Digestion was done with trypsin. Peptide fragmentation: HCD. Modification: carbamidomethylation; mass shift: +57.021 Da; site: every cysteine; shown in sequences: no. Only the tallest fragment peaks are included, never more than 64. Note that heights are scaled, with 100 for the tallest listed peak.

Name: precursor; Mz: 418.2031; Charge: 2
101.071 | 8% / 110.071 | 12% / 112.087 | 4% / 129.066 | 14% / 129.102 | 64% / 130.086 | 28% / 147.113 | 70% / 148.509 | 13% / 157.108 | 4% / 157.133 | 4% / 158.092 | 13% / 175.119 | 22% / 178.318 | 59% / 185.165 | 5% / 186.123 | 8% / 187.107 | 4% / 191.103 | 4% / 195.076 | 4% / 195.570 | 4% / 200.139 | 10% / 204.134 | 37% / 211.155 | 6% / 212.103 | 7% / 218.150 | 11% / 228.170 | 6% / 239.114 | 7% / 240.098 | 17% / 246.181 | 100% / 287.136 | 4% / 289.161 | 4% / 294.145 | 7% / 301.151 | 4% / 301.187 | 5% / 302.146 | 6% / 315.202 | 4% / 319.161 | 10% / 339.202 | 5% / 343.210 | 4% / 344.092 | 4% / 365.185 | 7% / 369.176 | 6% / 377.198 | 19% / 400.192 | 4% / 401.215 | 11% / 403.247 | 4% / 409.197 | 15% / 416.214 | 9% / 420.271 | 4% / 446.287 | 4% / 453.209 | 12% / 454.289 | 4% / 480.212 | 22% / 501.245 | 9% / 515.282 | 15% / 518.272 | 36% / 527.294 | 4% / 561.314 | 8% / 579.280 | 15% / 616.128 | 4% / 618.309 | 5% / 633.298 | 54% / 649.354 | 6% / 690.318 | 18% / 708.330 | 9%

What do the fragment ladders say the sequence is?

From precursor m/z 418.2031 and charge 2+, the neutral mass comes to 834.392 Da.

y ladder (C-terminus first), start = water + proton (19.018):
y1 147.113: +128.095 = K
y2 218.150: +71.037 = A
y3 365.185: +147.035 = M(+15.99)
y4 480.212: +115.027 = D
y5 579.280: +99.068 = V
How far from the last y ion to MH+? 256.12 = perhaps Q + Q

Putting the steps together: (256.12 Da)VDM[Oxidation]AK. This is not a full sequence.

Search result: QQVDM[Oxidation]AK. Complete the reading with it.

QQ weighs 256.117, for the gap of 256.12.
Total: 834.391 Da calculated, 834.392 Da from the precursor.

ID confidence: 99%
Labelled peaks: y1 (147.113), y2 (218.150), y3 (365.185), y4 (480.212), y5 (579.280), y1-H2O (129.102), y1-NH3 (130.086), y2-H2O (200.139), y3-CH4SO (301.187), y4-CH4SO (416.214), y5-CH4SO (515.282), y6-NH3 (690.318), b2-H2O (239.114), b2-NH3 (240.098), b4-H2O (453.209), a1 (101.071), precursor-H2O++ (409.197)